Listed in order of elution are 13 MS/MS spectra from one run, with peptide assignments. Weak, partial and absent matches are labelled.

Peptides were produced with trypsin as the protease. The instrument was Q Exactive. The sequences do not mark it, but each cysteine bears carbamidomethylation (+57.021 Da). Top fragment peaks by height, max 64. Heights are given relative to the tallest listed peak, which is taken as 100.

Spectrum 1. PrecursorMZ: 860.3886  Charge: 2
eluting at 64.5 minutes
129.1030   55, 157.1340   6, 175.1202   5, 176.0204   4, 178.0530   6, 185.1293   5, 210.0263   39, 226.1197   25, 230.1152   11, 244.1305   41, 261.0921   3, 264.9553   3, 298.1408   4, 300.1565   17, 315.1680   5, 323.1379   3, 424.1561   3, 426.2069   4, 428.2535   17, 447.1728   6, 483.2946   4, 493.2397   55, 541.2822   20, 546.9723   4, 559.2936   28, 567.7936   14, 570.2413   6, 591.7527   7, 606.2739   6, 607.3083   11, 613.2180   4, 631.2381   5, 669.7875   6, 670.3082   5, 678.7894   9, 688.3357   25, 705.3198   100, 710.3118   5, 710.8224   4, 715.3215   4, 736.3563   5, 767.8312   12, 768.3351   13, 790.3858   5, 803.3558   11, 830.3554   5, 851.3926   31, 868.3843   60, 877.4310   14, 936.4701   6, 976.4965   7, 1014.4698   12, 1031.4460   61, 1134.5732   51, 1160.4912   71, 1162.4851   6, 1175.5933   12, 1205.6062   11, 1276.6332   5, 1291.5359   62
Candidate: LADKMEYYPDGSSSR at M+1 (high, 99%)
Cleavages seen: 10 of 14
Assignments:
- a2, 157.1340
- y1, 175.1202
- b2, 185.1293
- int. DK, 244.1305
- int. ME, 261.0921
- b3, 300.1565
- int. ADK, 315.1680
- int. MEY, 424.1561
- b7++, 426.2069
- b4, 428.2535
- y5, 493.2397
- b5-H2O, 541.2822
- b5, 559.2936
- b6, 688.3357
- y7, 705.3198
- y12++, 710.3118
- y13++, 767.8312
- y13++ 13C, 768.3351
- y14++, 803.3558
- b7, 851.3926
- y8, 868.3843
- b8, 1014.4698
- y9, 1031.4460
- y10, 1160.4912
- y11, 1291.5359

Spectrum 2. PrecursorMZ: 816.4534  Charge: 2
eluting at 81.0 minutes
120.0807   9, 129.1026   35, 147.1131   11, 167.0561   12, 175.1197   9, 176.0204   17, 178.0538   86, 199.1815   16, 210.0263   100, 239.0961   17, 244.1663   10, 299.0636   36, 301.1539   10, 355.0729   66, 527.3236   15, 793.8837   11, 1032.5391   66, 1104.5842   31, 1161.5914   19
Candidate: KGDIITIDGSSGQVLK at M+1 (low, 60%) or none of these (low, 40%)
Assignments:
- y1-H2O, 129.1026
- y1, 147.1131
- b3, 301.1539
- b5, 527.3236
- y11, 1104.5842

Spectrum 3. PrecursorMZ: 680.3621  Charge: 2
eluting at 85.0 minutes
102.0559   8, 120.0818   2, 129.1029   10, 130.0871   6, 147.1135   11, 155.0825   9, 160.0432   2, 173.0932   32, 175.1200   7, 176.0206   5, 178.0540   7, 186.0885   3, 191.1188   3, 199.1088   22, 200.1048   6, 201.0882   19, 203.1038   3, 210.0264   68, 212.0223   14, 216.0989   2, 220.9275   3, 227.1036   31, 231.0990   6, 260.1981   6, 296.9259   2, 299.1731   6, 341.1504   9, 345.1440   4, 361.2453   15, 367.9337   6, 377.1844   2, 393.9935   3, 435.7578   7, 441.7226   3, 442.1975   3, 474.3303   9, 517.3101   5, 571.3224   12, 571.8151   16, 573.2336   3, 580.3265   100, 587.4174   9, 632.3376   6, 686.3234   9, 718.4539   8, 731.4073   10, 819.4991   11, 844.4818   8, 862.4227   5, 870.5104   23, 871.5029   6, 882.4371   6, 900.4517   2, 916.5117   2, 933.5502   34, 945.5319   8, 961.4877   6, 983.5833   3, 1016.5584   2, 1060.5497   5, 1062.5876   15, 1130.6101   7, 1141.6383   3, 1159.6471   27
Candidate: AEPENTMIITLK (high, 99%)
Cleavages seen: 10 of 11
Assignments:
- imm. E, 102.0559
- y1-H2O, 129.1029
- y1-NH3, 130.0871
- y1, 147.1135
- a2, 173.0932
- int. EP-CO, 199.1088
- b2, 201.0882
- int. NT, 216.0989
- int. EP, 227.1036
- y2, 260.1981
- int. ENT, 345.1440
- y3, 361.2453
- int. PENT, 442.1975
- y4, 474.3303
- y10-H2O++, 571.3224
- y10-NH3++, 571.8151
- int. PENTM, 573.2336
- y10++, 580.3265
- y5, 587.4174
- int. PENTMI, 686.3234
- y6, 718.4539
- y7, 819.4991
- y8-NH3, 916.5117
- y8, 933.5502
- y9, 1062.5876
- y10-H2O, 1141.6383
- y10, 1159.6471

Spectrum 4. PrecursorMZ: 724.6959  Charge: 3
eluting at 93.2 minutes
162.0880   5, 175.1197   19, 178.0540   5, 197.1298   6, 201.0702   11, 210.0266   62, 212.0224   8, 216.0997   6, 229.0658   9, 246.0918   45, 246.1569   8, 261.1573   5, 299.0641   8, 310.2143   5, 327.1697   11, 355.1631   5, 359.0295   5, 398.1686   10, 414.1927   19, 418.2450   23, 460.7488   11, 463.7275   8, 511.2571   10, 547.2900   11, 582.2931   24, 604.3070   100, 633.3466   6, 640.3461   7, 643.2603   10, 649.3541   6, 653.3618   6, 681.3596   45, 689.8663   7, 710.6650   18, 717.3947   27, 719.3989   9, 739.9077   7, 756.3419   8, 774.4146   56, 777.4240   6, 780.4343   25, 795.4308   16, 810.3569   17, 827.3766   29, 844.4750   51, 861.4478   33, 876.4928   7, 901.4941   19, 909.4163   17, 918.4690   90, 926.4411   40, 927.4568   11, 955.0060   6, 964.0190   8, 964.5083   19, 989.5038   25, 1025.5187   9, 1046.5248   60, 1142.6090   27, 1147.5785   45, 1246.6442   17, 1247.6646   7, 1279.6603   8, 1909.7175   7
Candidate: MNPN[+0.9840]GQIAVVTGAGSGLGEATAR (fairly high, 95%)
Cleavages seen: 17 of 22
Assignments:
- y1, 175.1197
- int. AGS, 216.0997
- b2-NH3, 229.0658
- b2, 246.0918
- y2, 246.1569
- int. PN[+0.9840]GQ, 398.1686
- y4, 418.2450
- int. PN[+0.9840]GQI, 511.2571
- y5, 547.2900
- int. PN[+0.9840]GQIA, 582.2931
- y6, 604.3070
- b6, 643.2603
- y7, 717.3947
- b7, 756.3419
- y8, 774.4146
- b8-NH3, 810.3569
- b8, 827.3766
- y9, 861.4478
- b9-NH3, 909.4163
- y10, 918.4690
- b9, 926.4411
- y21-H2O++, 955.0060
- y11, 989.5038
- b10, 1025.5187
- y12, 1046.5248
- y13, 1147.5785
- y14, 1246.6442

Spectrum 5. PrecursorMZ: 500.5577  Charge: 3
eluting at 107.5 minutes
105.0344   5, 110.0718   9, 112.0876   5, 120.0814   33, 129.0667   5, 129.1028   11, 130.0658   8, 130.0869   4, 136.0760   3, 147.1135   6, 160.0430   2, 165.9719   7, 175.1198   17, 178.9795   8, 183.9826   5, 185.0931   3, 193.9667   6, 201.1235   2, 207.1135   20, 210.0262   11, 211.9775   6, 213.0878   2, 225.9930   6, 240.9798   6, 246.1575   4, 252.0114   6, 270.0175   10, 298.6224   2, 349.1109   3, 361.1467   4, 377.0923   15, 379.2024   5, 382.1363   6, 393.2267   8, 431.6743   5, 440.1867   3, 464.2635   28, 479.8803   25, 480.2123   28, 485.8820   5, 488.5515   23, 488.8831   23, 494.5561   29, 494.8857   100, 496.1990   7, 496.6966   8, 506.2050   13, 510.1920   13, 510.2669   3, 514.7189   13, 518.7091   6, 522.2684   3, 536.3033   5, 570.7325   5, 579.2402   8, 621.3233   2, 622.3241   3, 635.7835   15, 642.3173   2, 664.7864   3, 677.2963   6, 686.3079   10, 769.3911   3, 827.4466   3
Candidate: QTLENPWEAFAR with a calcium ion in place of two protons (+37.947 Da); the site is not settled (fairly high, 90%)
Assignments:
- imm. R-NH3, 112.0876
- imm. F, 120.0814
- y1, 175.1198
- b2-NH3, 213.0878
- y2, 246.1575
- y3, 393.2267
- y4, 464.2635
- precursor-H2O+++, 494.5561
- precursor-NH3+++, 494.8857
- b4, 510.1920
- y9-NH3++, 570.7325
- y9++, 579.2402
- y10++, 635.7835
- y11-H2O++, 677.2963
- y11++, 686.3079

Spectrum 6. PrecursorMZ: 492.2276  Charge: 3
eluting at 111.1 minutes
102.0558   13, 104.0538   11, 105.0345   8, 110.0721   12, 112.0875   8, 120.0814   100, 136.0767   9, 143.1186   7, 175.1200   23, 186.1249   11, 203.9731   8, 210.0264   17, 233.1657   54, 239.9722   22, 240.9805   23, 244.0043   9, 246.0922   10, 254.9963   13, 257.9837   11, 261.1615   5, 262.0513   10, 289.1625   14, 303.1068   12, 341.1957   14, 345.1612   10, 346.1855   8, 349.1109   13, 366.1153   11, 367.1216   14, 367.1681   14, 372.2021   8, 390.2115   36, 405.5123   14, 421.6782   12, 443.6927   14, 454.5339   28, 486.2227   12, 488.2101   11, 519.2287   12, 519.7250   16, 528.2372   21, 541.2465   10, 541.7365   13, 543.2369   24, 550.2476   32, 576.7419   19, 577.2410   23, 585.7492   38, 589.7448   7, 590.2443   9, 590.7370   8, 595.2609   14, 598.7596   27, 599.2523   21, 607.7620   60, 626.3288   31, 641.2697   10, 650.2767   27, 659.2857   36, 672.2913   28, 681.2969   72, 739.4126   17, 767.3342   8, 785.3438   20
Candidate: LFDNVPVFDTGGR, carrying a calcium ion in place of two protons (+37.947 Da) at an undetermined site (fairly high, 90%)
Assignments:
- imm. R-NH3, 112.0875
- imm. F, 120.0814
- y1, 175.1200
- a2, 233.1657
- b2, 261.1615
- y3, 289.1625
- y10+++, 367.1681
- y4-H2O, 372.2021
- y4, 390.2115
- y11+++, 405.5123
- y8++, 443.6927
- y12+++, 454.5339
- precursor-H2O+++, 486.2227
- y10-H2O++, 541.2465
- y10-NH3++, 541.7365
- y10++, 550.2476
- y11-H2O++, 598.7596
- y11-NH3++, 599.2523
- y11++, 607.7620
- y12-H2O++, 672.2913
- y12++, 681.2969

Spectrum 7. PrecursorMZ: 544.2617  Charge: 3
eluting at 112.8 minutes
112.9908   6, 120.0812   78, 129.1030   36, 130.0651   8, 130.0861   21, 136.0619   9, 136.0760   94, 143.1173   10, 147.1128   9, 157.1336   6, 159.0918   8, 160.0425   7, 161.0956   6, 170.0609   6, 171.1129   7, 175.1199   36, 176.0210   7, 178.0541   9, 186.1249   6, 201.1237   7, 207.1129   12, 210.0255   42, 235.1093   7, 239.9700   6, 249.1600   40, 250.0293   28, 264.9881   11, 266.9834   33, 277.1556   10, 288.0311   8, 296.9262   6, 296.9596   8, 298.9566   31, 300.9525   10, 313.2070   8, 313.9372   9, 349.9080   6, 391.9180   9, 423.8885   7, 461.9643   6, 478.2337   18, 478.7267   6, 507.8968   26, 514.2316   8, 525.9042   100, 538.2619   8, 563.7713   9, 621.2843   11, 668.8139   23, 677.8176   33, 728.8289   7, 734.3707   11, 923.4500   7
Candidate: no peptide assigned

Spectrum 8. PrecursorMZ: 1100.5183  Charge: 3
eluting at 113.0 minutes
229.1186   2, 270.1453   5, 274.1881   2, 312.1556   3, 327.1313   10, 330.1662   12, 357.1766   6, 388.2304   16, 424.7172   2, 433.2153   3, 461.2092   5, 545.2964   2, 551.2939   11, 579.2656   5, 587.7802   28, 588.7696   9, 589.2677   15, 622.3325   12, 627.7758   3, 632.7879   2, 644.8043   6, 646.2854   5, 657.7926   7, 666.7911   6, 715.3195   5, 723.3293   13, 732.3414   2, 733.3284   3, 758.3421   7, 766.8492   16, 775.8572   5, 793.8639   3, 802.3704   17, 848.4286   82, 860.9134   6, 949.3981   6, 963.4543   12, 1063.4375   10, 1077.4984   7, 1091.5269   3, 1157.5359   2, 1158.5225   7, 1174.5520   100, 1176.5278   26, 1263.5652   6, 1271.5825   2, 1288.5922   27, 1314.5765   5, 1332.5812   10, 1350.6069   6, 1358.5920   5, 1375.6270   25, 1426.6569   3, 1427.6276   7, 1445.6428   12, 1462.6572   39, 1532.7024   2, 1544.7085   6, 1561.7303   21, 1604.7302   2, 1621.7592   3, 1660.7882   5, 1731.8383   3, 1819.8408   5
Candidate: IDTM[+15.9949]QGSSENISSLSAVVSSNPNDPEAYNVR at M+2 (fairly high, 95%)
Cleavages seen: 16 of 30
Assignments:
- b2, 229.1186
- y2, 274.1881
- b3-H2O, 312.1556
- int. PND, 327.1313
- b3, 330.1662
- int. ENI, 357.1766
- y3, 388.2304
- y7++, 424.7172
- y4, 551.2939
- y10-NH3++, 579.2656
- y10++, 587.7802
- y5, 622.3325
- y11++, 644.8043
- y7, 848.4286
- y8, 963.4543
- y9, 1077.4984
- y10, 1174.5520
- y11, 1288.5922
- y12-NH3, 1358.5920
- y12, 1375.6270
- y13-NH3, 1445.6428
- y13, 1462.6572
- y14-NH3, 1544.7085
- y14, 1561.7303
- y15, 1660.7882
- y16, 1731.8383

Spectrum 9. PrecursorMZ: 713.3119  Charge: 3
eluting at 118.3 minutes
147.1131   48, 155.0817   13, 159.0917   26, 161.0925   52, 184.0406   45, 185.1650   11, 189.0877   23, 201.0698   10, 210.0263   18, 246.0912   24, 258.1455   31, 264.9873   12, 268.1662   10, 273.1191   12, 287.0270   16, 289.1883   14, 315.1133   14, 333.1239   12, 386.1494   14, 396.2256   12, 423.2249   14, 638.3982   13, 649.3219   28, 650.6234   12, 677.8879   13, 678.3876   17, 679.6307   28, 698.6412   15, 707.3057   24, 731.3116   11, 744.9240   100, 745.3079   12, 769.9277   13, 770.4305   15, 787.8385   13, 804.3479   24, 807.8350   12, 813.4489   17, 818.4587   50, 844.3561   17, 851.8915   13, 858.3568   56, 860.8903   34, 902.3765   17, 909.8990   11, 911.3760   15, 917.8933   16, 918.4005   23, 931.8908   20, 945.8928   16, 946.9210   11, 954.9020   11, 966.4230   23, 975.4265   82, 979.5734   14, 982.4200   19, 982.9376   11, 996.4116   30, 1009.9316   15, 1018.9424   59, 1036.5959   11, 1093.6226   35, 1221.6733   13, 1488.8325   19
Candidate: TSGGDLGFFGPGQMVPEFEK, carrying a calcium ion in place of two protons (+37.947 Da) at an undetermined site (low, 40%) or none of these (low, 60%)
Assignments:
- y1, 147.1131
- a2, 161.0925
- b2, 189.0877
- y2-H2O, 258.1455
- y3, 423.2249
- y18+++, 650.6234
- y19+++, 679.6307
- precursor-H2O+++, 707.3057
- y14++, 804.3479
- y15-H2O++, 851.8915
- y15++, 860.8903
- y16-NH3++, 909.8990
- y16++, 918.4005
- y17++, 946.9210
- y18-H2O++, 966.4230
- y18++, 975.4265
- y19-H2O++, 1009.9316
- y19++, 1018.9424

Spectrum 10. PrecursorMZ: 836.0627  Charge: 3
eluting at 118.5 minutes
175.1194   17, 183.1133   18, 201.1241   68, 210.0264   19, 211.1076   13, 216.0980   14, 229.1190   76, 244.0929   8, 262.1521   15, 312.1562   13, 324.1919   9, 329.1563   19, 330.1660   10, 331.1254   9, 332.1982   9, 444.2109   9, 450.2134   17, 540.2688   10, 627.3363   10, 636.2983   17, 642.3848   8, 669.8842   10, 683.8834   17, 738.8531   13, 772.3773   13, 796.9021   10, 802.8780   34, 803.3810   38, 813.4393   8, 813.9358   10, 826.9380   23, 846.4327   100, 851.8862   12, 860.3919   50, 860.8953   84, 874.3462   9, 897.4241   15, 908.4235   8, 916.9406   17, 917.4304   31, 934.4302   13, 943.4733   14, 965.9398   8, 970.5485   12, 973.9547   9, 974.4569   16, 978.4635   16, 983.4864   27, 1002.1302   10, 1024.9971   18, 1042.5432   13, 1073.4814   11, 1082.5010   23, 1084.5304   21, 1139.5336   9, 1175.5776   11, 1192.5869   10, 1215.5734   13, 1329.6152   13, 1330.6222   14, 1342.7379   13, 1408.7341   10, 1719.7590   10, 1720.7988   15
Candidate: EVIDTNLN[+0.9840]GAFNMTHPLWSGMR at M+2 (fairly high, 90%)
Cleavages seen: 14 of 21
Assignments:
- y1, 175.1194
- a2, 201.1241
- b2-H2O, 211.1076
- int. TN, 216.0980
- b2, 229.1190
- int. N[+0.9840]GA, 244.0929
- int. IDT-H2O, 312.1562
- b3-H2O, 324.1919
- int. IDT, 330.1660
- int. DTN, 331.1254
- int. IDTN, 444.2109
- y4, 450.2134
- b5-H2O, 540.2688
- y5, 636.2983
- y12++, 738.8531
- y14++, 802.8780
- y14++ 13C, 803.3810
- y7, 846.4327
- y15-NH3++, 851.8862
- y15++, 860.3919
- y15++ 13C, 860.8953
- y16-NH3++, 908.4235
- y16++, 916.9406
- y17++, 973.9547
- y17++ 13C, 974.4569
- y8, 983.4864
- y19-NH3++, 1073.4814
- y9, 1084.5304
- b11, 1175.5776
- y10, 1215.5734
- y11, 1329.6152
- y11 13C, 1330.6222
- y15, 1719.7590

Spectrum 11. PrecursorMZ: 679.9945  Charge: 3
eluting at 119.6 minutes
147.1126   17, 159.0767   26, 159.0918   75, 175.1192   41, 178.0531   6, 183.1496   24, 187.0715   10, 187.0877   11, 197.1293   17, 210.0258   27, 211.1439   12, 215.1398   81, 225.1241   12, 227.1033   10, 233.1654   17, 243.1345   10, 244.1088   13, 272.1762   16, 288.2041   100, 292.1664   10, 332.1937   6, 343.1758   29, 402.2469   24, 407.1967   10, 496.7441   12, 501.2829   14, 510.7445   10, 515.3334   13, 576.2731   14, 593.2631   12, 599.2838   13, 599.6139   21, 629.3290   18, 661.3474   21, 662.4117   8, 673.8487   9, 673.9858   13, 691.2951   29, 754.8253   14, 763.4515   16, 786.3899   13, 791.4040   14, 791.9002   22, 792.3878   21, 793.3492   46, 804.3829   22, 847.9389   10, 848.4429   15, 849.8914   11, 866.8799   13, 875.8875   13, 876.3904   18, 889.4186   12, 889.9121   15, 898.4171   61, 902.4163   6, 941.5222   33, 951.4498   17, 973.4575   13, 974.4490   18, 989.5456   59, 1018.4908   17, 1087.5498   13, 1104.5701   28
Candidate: ELPLPVFGEPEYPEDIR plus a potassium ion in place of a proton (+37.956 Da), site not determined (fairly high, 90%)
Assignments:
- y1, 175.1192
- a2, 215.1398
- b2-H2O, 225.1241
- b2, 243.1345
- y2, 288.2041
- y15+++, 599.2838
- y15+++ 13C, 599.6139
- y5, 629.3290
- precursor-H2O+++, 673.9858
- y6, 792.3878
- y13++, 793.3492
- y14++, 849.8914
- y15-H2O++, 889.4186
- y15-NH3++, 889.9121
- y15++, 898.4171
- y8, 1018.4908

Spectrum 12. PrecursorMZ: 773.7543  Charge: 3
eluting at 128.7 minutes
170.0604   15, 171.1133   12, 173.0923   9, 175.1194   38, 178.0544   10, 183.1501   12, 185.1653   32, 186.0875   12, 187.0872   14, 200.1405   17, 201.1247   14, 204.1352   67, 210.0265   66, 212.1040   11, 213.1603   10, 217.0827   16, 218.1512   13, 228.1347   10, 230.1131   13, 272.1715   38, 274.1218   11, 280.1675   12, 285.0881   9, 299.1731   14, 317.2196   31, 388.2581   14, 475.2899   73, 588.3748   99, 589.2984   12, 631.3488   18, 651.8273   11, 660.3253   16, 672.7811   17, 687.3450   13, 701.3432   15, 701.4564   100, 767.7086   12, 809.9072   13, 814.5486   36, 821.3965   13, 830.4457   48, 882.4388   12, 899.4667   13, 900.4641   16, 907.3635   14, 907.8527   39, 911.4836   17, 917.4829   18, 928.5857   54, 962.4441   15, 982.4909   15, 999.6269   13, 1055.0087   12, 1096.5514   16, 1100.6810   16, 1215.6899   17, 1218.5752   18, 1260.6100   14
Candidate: LPSVYAAQSWDTANLILSALGK at M+1 (high, 99%)
Cleavages seen: 14 of 21
Assignments:
- int. LG, 171.1133
- int. TA, 173.0923
- a2, 183.1501
- int. AN, 186.0875
- int. NL-CO, 200.1405
- int. LS, 201.1247
- y2, 204.1352
- int. DT, 217.0827
- int. NL, 228.1347
- int. SW, 274.1218
- b3-H2O, 280.1675
- int. ANL, 299.1731
- y3, 317.2196
- y4, 388.2581
- y5, 475.2899
- y6, 588.3748
- int. PSVYAA, 589.2984
- b6, 631.3488
- y7, 701.4564
- y8, 814.5486
- b8, 830.4457
- b9-H2O, 899.4667
- b9-H2O 13C, 900.4641
- b9, 917.4829
- y9, 928.5857
- y10, 999.6269
- y11, 1100.6810
- y12, 1215.6899
- b11, 1218.5752

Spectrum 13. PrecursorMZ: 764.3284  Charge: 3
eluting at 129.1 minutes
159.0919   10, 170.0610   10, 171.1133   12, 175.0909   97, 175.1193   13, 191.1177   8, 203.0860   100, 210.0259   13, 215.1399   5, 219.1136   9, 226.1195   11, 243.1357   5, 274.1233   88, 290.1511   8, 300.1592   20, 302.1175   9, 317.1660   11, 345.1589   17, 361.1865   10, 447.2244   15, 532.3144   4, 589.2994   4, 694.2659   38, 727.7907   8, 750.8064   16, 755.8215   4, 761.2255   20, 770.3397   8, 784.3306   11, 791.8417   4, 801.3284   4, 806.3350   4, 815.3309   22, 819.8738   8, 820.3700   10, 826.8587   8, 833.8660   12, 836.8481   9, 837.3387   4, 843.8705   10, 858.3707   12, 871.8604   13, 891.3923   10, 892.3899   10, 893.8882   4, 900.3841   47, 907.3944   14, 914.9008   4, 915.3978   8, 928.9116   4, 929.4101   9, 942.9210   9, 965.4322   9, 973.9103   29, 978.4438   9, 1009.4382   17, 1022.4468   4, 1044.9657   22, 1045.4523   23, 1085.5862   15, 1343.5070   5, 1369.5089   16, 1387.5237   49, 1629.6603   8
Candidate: AMAAFGIEIPETLADCGCIVD with a calcium ion in place of two protons (+37.947 Da); the site is not settled (low, 40%) or none of these (low, 60%)
Assignments:
- a2, 175.0909
- b2, 203.0860
- b3, 274.1233
- int. AAF, 290.1511
- int. GIE, 300.1592
- a4, 317.1660
- b4, 345.1589
- int. FGIE, 447.2244
- y6, 761.2255
- y12-H2O, 1369.5089
- y12, 1387.5237
- y14, 1629.6603